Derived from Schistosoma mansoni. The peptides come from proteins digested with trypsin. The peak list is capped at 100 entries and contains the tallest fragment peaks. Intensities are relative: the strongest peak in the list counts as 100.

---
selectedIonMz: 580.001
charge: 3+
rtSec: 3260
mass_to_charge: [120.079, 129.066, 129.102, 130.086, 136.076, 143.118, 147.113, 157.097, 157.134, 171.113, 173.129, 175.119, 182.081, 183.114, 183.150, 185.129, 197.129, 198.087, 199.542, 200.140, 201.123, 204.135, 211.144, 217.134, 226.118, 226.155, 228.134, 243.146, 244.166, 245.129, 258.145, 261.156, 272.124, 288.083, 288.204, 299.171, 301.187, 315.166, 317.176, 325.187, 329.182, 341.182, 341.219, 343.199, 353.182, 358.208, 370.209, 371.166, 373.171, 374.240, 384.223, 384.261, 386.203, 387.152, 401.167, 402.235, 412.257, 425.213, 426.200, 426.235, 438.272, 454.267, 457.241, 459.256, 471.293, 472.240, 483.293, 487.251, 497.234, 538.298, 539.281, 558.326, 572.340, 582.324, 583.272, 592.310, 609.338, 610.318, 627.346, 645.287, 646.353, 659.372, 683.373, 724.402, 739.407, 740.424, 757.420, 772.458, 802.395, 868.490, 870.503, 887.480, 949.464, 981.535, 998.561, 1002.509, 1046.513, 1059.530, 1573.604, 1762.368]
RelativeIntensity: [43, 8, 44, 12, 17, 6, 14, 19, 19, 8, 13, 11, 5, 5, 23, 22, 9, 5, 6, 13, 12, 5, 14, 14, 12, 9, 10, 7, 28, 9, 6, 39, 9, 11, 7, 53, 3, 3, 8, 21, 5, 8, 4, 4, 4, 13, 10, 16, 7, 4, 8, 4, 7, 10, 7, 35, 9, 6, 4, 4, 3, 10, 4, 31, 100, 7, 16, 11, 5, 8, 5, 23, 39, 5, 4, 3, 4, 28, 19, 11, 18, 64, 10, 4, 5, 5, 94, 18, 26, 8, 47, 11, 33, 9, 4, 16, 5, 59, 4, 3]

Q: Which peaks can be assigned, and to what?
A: 147.113 is y1 +K, 261.156 is y2 +N, 374.240 is y3 +I, 471.293 is y4 +P, 572.340 is y5 +T, 757.420 is y7 +GQ, 870.503 is y8 +I, 998.561 is y9 +Q, 185.129 is b2 +IA, 299.171 is b3 +N, 412.257 is b4 +L, 483.293 is b5 +A, 627.346 is b7 +SG, 740.424 is b8 +L, 868.490 is b9 +Q, 129.102 is y1-H2O, 130.086 is y1-NH3, 243.146 is y2-H2O, 454.267 is y4-NH3, 683.373 is y6-NH3, 739.407 is y7-H2O, 370.209 is y7-H2O²⁺, 981.535 is y9-NH3, 609.338 is b7-H2O, 610.318 is b7-NH3, 157.134 is a2, 384.261 is a4, 258.145 is internal-SGL, 325.187 is internal-PIN, 329.182 is internal-LASG, 386.203 is internal-NLAS, 426.235 is internal-TPIN

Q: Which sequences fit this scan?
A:
1. IANLASGLQIGQTPINK	secure
Likely also present: LPFGDLDPTGK (2+), giving 204.135 is y2, 211.144 is b2, 402.235 is y4, 802.395 is y8, 949.464 is y9, 1046.513 is y10